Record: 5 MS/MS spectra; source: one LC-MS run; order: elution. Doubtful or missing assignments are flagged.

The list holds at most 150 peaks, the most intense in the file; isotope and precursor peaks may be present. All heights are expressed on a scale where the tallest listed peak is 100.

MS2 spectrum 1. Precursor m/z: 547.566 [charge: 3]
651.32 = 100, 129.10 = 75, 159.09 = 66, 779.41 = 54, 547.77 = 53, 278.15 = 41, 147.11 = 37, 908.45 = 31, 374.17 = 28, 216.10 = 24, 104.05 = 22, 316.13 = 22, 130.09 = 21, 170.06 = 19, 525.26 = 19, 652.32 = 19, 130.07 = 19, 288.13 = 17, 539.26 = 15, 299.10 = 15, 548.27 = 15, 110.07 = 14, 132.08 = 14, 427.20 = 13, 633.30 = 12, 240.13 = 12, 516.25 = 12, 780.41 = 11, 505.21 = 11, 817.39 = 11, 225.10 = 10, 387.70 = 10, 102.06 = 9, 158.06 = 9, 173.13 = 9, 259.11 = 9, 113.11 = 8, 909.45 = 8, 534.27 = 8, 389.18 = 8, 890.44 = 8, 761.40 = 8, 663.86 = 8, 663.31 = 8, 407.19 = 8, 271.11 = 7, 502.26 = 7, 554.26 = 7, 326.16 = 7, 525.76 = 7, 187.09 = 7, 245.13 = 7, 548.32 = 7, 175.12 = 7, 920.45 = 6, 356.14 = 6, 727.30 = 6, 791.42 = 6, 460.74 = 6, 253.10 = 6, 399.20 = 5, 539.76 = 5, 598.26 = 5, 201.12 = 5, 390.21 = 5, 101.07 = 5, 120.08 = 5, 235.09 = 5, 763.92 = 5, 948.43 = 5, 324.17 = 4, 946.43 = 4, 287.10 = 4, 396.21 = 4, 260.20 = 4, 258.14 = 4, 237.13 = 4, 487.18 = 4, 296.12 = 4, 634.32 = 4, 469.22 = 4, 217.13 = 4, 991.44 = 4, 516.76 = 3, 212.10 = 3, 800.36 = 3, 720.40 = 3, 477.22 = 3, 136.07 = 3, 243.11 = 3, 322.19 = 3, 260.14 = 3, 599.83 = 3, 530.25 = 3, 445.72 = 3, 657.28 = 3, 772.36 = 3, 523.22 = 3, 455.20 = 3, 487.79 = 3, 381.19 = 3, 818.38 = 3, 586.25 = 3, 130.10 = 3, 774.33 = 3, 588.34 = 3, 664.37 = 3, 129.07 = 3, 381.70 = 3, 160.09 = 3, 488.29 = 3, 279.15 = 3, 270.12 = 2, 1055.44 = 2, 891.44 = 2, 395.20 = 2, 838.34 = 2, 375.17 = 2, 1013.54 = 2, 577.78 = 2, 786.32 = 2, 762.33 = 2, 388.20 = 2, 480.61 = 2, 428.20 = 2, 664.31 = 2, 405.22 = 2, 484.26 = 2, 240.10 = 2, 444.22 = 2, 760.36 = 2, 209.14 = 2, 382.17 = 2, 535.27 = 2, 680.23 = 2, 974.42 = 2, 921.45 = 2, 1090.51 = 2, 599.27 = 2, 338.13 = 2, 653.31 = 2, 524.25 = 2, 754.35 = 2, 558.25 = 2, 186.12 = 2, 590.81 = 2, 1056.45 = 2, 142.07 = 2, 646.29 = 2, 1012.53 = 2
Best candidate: MMSHVAEQEEM[Oxidation]FR (0.90)
Formula: C67H105N19O23S3 | Theoretical neutral mass: 1639.6793 Da | Share of listed intensity explained: 10% | Bond coverage: 10 of 12
Ions assigned: 175.12 (y1 +R), 322.19 (y2 +F), 469.22 (y3 +M[Oxidation]), 598.26 (y4 +E), 727.30 (y5 +E), 1055.44 (y8 +AEQ), 646.29 (y10^2 +HV), 487.18 (b4), 586.25 (b5 +V), 657.28 (b6 +A), 786.32 (b7 +E), 405.22 (y3-CH4SO), 534.27 (y4-CH4SO), 663.31 (y5-CH4SO), 838.34 (y6-NH3), 991.44 (y8-CH4SO), 1090.51 (y9-CH4SO), 235.09 (a2), 558.25 (a5), 101.07 (immonium Q), 102.06 (immonium E), 104.05 (immonium M), 110.07 (immonium H), 120.08 (immonium F), 535.27 (y4-CH4SO isotope), 599.27 (y4 isotope), 664.31 (y5-CH4SO isotope), 1056.45 (y8 isotope)

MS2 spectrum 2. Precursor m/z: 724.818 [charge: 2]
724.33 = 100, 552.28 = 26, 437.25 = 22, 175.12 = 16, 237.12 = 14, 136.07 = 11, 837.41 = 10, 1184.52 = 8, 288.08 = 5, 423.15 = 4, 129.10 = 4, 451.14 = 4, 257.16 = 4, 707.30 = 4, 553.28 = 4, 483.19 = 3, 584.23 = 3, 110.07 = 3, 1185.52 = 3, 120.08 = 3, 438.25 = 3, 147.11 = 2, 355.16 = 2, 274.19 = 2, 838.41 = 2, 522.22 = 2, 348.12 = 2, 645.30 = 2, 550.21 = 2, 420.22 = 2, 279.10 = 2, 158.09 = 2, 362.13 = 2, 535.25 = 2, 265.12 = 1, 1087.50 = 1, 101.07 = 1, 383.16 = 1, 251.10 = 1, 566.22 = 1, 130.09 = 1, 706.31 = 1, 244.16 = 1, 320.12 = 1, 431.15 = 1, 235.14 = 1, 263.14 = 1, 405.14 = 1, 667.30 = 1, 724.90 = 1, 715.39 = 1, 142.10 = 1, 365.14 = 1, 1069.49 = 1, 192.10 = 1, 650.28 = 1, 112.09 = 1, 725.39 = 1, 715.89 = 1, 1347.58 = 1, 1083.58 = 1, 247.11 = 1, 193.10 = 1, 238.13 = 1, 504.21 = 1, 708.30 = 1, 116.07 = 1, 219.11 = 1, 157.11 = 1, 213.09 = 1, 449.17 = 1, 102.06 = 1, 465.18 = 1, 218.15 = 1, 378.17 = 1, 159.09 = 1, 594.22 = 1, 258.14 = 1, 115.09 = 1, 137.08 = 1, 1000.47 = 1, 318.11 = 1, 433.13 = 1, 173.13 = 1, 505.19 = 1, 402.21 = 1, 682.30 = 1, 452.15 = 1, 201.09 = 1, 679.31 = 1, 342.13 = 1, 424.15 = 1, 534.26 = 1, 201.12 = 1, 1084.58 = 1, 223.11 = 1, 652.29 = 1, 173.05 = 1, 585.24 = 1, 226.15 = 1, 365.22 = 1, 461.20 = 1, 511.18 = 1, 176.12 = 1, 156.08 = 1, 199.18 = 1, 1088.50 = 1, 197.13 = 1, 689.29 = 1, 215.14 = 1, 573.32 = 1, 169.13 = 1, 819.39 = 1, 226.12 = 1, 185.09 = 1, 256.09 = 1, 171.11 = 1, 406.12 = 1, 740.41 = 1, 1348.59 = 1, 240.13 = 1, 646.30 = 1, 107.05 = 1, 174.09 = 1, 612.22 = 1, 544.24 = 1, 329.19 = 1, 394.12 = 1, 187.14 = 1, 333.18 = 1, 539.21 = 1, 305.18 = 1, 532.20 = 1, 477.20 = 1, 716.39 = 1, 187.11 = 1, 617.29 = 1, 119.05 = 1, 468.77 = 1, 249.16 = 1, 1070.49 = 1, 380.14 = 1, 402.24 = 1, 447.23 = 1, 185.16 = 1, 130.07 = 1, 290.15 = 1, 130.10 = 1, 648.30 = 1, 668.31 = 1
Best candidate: TYD[Dehydrated]SYLGDDYVR (0.90)
Formula: C65H89N15O23 | Theoretical neutral mass: 1447.6256 Da | Share of listed intensity explained: 51% | Bond coverage: 10 of 11
Ions assigned: 175.12 (y1 +R), 274.19 (y2 +V), 437.25 (y3 +Y), 552.28 (y4 +D), 667.30 (y5 +D), 837.41 (y7 +LG), 1000.47 (y8 +Y), 1087.50 (y9 +S), 1184.52 (y10 +D[Dehydrated]), 1347.58 (y11 +Y), 265.12 (b2 +TY), 362.13 (b3 +D[Dehydrated]), 449.17 (b4 +S), 612.22 (b5 +Y), 157.11 (y1-H2O), 158.09 (y1-NH3), 257.16 (y2-NH3), 420.22 (y3-NH3), 534.26 (y4-H2O), 535.25 (y4-NH3), 650.28 (y5-NH3), 706.31 (y6-H2O), 819.39 (y7-H2O), 1069.49 (y9-H2O), 247.11 (b2-H2O), 431.15 (b4-H2O), 594.22 (b5-H2O), 707.30 (b6-H2O), 237.12 (a2), 584.23 (a5), 171.11 (int LG), 173.05 (int GD), 223.11 (int SY-CO), 235.14 (int YV-CO), 251.10 (int SY), 263.14 (int YV), 279.10 (int DY), 288.08 (int GDD), 348.12 (int YD[Dehydrated]S), 378.17 (int DYV), 394.12 (int DDY), 451.14 (int GDDY), 461.20 (int D[Dehydrated]SYL), 511.18 (int YD[Dehydrated]SY), 112.09 (immonium R-NH3), 136.07 (immonium Y), 137.08 (immonium Y isotope), 176.12 (y1 isotope), 238.13 (a2 isotope), 438.25 (y3 isotope), 452.15 (int GDDY isotope), 553.28 (y4 isotope), 585.24 (a5 isotope), 668.31 (y5 isotope), 708.30 (b6-H2O isotope), 838.41 (y7 isotope), 1070.49 (y9-H2O isotope), 1088.50 (y9 isotope), 1185.52 (y10 isotope), 1348.59 (y11 isotope)

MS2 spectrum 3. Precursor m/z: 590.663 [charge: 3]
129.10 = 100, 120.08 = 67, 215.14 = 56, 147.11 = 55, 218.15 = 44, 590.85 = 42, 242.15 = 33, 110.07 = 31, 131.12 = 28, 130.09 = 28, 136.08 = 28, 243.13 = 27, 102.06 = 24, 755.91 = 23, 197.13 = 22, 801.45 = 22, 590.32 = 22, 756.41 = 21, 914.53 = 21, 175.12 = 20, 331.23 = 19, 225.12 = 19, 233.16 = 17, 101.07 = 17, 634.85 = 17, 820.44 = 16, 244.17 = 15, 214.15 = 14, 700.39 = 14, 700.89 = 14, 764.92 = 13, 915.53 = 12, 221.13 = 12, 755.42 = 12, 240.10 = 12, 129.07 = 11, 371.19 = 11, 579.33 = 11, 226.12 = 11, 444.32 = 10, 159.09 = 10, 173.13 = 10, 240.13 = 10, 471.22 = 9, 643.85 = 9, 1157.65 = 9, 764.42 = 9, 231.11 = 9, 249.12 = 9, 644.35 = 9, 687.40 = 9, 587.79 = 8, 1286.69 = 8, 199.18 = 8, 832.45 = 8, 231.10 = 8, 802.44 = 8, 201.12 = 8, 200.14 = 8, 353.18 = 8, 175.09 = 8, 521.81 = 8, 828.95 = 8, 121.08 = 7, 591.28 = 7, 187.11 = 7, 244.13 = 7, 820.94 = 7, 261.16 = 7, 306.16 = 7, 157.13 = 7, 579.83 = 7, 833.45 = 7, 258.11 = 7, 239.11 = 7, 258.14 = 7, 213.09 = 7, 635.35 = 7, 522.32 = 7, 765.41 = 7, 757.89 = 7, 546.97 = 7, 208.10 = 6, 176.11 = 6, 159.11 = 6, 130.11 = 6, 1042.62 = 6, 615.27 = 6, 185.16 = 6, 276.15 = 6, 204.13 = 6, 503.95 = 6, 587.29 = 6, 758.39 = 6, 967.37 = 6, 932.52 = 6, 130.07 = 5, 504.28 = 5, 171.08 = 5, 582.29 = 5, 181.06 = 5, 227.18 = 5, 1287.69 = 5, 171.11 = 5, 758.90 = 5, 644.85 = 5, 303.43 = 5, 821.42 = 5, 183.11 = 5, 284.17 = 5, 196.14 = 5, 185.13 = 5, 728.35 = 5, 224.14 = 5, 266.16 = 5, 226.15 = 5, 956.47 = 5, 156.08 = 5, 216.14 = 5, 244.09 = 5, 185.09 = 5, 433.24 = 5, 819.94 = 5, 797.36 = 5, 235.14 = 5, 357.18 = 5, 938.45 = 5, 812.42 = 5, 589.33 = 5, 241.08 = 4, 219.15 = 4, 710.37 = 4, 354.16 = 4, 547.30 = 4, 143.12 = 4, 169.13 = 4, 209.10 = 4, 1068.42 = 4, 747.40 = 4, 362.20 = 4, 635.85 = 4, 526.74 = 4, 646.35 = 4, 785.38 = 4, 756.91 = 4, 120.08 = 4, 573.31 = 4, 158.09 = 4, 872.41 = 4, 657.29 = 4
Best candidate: LQQ[Deamidated]LEDKLNNELLAK (0.80) / LQQLEDKLNNELLAK at M+1 (0.10) / LQ[Deamidated]QLEDKLNNELLAK (0.05)
Ions assigned, taking the likeliest candidate: 147.11 (y1 +K), 218.15 (y2 +A), 331.23 (y3 +L), 444.32 (y4 +L), 687.40 (y6 +NE), 801.45 (y7 +N), 914.53 (y8 +L), 1042.62 (y9 +K), 521.81 (y9^2), 1157.65 (y10 +D), 579.33 (y10^2), 1286.69 (y11 +E), 643.85 (y11^2), 700.39 (y12^2 +L), 764.92 (y13^2 +Q[Deamidated]), 828.95 (y14^2 +Q), 242.15 (b2 +LQ), 371.19 (b3 +Q[Deamidated]), 728.35 (b6 +LED), 129.10 (y1-H2O), 130.09 (y1-NH3), 200.14 (y2-H2O), 201.12 (y2-NH3), 634.85 (y11-H2O^2), 755.91 (y13-H2O^2), 819.94 (y14-H2O^2), 820.44 (y14-NH3^2), 224.14 (b2-H2O), 225.12 (b2-NH3), 353.18 (b3-H2O), 354.16 (b3-NH3), 214.15 (a2), 357.18 (int NEL), 471.22 (int LNNE), 101.07 (immonium Q), 102.06 (immonium E), 130.11 (y1-H2O isotope), 219.15 (y2 isotope), 522.32 (y9^2 isotope), 579.83 (y10^2 isotope), 635.35 (y11-H2O^2 isotope), 635.85 (y11-H2O^2 2nd isotope), 644.35 (y11^2 isotope), 644.85 (y11^2 2nd isotope), 700.89 (y12^2 isotope), 756.41 (y13-H2O^2 isotope), 802.44 (y7 isotope), 820.94 (y14-NH3^2 isotope), 915.53 (y8 isotope), 1287.69 (y11 isotope)

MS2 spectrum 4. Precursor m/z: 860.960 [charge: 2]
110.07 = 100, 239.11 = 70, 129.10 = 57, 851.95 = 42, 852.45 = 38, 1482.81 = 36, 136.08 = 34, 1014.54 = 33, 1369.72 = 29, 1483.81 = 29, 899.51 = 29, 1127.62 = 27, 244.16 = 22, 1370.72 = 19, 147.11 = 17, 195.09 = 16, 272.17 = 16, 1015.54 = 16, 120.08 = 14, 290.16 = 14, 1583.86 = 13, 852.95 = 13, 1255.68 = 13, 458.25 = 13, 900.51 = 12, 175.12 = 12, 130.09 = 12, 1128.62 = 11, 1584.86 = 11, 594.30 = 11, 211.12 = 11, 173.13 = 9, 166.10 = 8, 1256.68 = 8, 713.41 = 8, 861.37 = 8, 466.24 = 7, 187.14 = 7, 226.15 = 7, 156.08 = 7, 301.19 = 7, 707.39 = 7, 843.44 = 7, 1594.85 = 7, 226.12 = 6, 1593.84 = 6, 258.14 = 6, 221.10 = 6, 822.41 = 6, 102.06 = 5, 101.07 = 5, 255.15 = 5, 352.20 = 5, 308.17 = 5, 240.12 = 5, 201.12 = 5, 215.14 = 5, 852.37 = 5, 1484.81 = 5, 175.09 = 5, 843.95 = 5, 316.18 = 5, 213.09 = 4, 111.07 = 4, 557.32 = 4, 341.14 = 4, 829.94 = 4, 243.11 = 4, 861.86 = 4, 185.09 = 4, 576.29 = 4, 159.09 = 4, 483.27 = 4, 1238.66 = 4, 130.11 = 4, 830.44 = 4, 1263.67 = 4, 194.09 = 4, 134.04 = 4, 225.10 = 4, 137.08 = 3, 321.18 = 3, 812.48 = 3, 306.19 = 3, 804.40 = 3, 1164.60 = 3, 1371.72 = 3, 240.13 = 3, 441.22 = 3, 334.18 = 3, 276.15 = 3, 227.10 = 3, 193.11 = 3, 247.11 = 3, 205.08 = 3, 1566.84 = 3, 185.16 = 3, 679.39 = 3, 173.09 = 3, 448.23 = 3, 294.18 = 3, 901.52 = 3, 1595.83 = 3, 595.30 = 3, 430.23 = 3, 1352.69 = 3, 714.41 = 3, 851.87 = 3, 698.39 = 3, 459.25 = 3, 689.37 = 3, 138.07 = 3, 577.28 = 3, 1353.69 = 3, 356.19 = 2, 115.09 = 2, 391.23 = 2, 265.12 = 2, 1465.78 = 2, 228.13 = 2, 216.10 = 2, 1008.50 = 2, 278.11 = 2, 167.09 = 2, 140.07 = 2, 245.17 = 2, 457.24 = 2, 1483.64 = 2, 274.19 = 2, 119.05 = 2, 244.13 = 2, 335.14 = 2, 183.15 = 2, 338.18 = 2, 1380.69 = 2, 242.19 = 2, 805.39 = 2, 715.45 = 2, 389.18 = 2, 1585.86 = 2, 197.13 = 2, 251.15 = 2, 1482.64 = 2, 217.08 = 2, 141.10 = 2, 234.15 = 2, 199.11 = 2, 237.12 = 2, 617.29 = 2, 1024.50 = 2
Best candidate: HTLNQIDSVK[Formyl]VWPR (0.90)
Formula: C77H121N23O22 | Theoretical neutral mass: 1719.9057 Da | Share of listed intensity explained: 63% | Bond coverage: 13 of 13
Ions assigned: 175.12 (y1 +R), 272.17 (y2 +P), 458.25 (y3 +W), 557.32 (y4 +V), 713.41 (y5 +K[Formyl]), 812.48 (y6 +V), 899.51 (y7 +S), 1014.54 (y8 +D), 1127.62 (y9 +I), 1255.68 (y10 +Q), 1369.72 (y11 +N), 1482.81 (y12 +L), 1583.86 (y13 +T), 239.11 (b2 +HT), 352.20 (b3 +L), 466.24 (b4 +N), 594.30 (b5 +Q), 707.39 (b6 +I), 822.41 (b7 +D), 1008.50 (b9 +SV), 1164.60 (b10 +K[Formyl]), 1263.67 (b11 +V), 255.15 (y2-NH3), 441.22 (y3-NH3), 1238.66 (y10-NH3), 1352.69 (y11-NH3), 1465.78 (y12-NH3), 1566.84 (y13-NH3), 221.10 (b2-H2O), 334.18 (b3-H2O), 448.23 (b4-H2O), 576.29 (b5-H2O), 577.28 (b5-NH3), 689.37 (b6-H2O), 804.40 (b7-H2O), 211.12 (a2), 679.39 (a6), 851.95 (precursor-H2O^2), 187.14 (int TL-CO), 197.13 (int TL-H2O), 215.14 (int TL), 228.13 (int LN), 243.11 (int NQ), 356.19 (int LNQ), 457.24 (int TLNQ), 101.07 (immonium Q), 110.07 (immonium H), 159.09 (immonium W), 111.07 (immonium H isotope), 240.12 (b2 isotope), 459.25 (y3 isotope), 595.30 (b5 isotope), 714.41 (y5 isotope), 852.45 (precursor-H2O^2 isotope), 852.95 (precursor-H2O^2 2nd isotope), 900.51 (y7 isotope), 901.52 (y7 2nd isotope), 1015.54 (y8 isotope), 1128.62 (y9 isotope), 1256.68 (y10 isotope), 1353.69 (y11-NH3 isotope), 1370.72 (y11 isotope), 1371.72 (y11 2nd isotope), 1483.81 (y12 isotope), 1484.81 (y12 2nd isotope), 1584.86 (y13 isotope), 1585.86 (y13 2nd isotope)

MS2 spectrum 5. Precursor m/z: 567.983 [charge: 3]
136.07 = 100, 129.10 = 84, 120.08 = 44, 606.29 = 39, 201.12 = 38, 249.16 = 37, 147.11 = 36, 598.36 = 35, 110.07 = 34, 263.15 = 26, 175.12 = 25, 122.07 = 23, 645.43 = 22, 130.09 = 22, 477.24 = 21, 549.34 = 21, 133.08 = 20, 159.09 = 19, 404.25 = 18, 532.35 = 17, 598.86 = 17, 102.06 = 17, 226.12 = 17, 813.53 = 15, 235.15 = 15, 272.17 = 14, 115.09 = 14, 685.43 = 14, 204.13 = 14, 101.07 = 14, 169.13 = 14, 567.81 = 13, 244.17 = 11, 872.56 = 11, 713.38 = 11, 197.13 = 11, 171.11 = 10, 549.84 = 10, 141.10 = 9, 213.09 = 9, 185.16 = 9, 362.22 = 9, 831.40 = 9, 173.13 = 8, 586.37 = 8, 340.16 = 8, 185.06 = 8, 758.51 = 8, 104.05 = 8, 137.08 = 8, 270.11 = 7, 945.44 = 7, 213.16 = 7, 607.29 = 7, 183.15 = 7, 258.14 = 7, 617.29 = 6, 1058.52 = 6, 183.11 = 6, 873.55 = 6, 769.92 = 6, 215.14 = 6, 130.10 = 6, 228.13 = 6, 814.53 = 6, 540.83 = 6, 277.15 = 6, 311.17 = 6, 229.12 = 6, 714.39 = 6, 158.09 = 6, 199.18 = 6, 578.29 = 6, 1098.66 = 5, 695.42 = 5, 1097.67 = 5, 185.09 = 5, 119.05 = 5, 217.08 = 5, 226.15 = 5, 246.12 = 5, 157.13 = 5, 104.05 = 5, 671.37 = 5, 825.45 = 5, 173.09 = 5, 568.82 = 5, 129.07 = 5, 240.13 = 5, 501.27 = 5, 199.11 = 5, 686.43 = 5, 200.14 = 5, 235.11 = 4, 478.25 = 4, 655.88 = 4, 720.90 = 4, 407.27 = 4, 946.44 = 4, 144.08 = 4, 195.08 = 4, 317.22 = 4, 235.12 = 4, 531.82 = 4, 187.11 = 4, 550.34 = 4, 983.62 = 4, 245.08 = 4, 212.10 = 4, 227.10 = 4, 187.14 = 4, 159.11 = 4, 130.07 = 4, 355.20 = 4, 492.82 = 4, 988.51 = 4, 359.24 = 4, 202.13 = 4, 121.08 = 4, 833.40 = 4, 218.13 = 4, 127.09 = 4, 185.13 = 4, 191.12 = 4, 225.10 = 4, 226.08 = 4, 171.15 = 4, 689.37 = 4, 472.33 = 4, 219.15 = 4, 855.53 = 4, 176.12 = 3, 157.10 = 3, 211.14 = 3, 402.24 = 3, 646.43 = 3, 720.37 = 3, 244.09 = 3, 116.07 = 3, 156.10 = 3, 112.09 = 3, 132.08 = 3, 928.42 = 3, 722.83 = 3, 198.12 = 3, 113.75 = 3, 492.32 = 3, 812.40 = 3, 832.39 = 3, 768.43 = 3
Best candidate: YIDDPDGLKVNIIAR (0.90)
Formula: C76H124N20O24 | Theoretical neutral mass: 1700.9097 Da | Share of listed intensity explained: 24% | Bond coverage: 12 of 14
Ions assigned: 175.12 (y1 +R), 359.24 (y3 +IA), 472.33 (y4 +I), 586.37 (y5 +N), 685.43 (y6 +V), 813.53 (y7 +K), 407.27 (y7^2), 492.32 (y9^2 +GL), 1098.66 (y10 +D), 598.36 (y11^2 +P), 655.88 (y12^2 +D), 713.38 (y13^2 +D), 769.92 (y14^2 +I), 277.15 (b2 +YI), 158.09 (y1-NH3), 540.83 (y10-H2O^2), 720.37 (b13-NH3^2), 249.16 (a2), 270.11 (int PDG), 112.09 (immonium R-NH3), 136.07 (immonium Y), 137.08 (immonium Y isotope), 176.12 (y1 isotope), 492.82 (y9^2 isotope), 598.86 (y11^2 isotope), 686.43 (y6 isotope), 814.53 (y7 isotope)

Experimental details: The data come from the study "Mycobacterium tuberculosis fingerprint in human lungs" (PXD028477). The study covers Homo sapiens and Mycobacterium tuberculosis H37Rv. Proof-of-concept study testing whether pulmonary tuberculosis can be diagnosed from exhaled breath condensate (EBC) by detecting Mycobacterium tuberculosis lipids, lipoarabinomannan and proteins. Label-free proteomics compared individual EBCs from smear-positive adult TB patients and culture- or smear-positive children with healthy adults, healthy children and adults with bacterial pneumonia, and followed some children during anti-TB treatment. Experimental condition: material: exhaled breath condensate; extract: total protein, trypsin digest. The enzyme used for digestion was trypsin. Tandem mass spectra were obtained on Q Exactive HF-X.